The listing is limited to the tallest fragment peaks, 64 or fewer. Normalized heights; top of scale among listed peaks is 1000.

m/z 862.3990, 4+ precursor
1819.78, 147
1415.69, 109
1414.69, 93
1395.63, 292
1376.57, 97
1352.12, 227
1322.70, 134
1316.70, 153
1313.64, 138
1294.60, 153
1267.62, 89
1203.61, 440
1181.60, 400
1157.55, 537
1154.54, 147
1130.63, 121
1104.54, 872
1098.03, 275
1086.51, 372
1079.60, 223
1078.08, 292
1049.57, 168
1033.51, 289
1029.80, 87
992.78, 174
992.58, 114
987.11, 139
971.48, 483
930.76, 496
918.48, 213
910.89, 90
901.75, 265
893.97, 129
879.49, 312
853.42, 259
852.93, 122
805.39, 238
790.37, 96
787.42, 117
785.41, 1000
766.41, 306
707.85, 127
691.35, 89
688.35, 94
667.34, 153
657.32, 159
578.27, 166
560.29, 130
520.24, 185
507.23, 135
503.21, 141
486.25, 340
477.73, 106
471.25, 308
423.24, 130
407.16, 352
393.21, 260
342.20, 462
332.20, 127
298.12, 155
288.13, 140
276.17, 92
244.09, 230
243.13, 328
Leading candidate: DLIEWSN[+0.9840]GGDETIRGC[+57.0215]LDTGVADWPQHFTR
Confidence: good
Mods: deamidation on N7 and carbamidomethylation on C16
Elemental formula: C149H220N42O51S
Calculated mass: 3445.5633 Da
Share of listed intensity explained: 46%
Bonds covered: 15 of 29
Protein's organism: Cupriavidus necator
Order not fixed by the main ion series: D1-I3, G8-D18, G20-V21, T29-R30
Peak labels:
276.17 y2+
423.24 y3+
560.29 y4+
688.35 y5+
785.41 y6+
393.21 y6++
971.48 y7+
486.25 y7++
1086.51 y8+
1157.55 y9+
1313.64 y11+
1414.69 y12+
707.85 y12++
1294.60 y23++
1352.12 y24++
901.75 y24+++
1395.63 y25++
930.76 y25+++
992.78 y26+++
342.20 b3+
471.25 b4+
657.32 b5+
477.73 y7-NH3++
243.13 int(IE)
1415.69 y12+ M+1

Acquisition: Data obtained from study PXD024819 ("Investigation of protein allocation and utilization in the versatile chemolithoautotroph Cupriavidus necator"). Sample organism: Cupriavidus necator H16. Sample details: strain: H16 (DSM 428); genome: GCA_000009285.2; material: whole cells; setting: chemostat steady state; medium: minimal medium, ammonium limitation (fructose carbon source); dilution rate: 0.20 per hour. The proteins had been digested by trypsin. Recorded with HCD fragmentation (instrument: Q Exactive HF).